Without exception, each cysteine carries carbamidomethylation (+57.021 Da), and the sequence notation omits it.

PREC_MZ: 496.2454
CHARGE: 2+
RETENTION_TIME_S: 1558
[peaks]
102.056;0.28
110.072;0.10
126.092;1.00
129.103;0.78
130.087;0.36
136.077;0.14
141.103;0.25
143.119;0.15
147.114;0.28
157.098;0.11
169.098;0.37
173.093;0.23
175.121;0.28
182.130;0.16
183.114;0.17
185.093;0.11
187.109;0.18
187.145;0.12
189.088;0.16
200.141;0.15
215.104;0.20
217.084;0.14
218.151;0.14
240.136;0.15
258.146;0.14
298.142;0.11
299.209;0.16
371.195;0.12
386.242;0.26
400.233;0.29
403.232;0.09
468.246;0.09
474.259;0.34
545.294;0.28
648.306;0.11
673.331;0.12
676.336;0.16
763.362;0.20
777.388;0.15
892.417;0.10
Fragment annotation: 147.114 is y1 +K, 474.259 is y4 +PTE, 545.294 is y5 +A, 676.336 is y6 +M, 777.388 is y7 +T, 892.417 is y8 +D, 215.104 is b2 +VD, 129.103 is y1-H2O, 130.087 is y1-NH3, 258.146 is y2-H2O, 298.142 is b3-H2O, 187.109 is a2, 102.056 is E immonium
Peptide call: VDTMAPTEK
How sure: 99%
Close rivals: none close
Mods: none; Molecular formula: C41H70N10O16S; Theoretical neutral mass: 990.4692 Da; Mass error: +7.1 ppm; Matched intensity: 39%; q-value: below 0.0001; Source protein: Cnh1p (CNH1, A0A1D8PKY1); Location: 482-490; Organism: Candida albicans; Stretches of unproven order: P6-E8

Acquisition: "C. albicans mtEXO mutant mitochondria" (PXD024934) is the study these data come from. The biological material was derived from Candida albicans. Conditions of this sample: material: isolated mitochondria; extract: FASP trypsin digest. Proteins were proteolysed with trypsin. Spectra were acquired by HCD fragmentation; the instrument was LTQ Orbitrap Elite.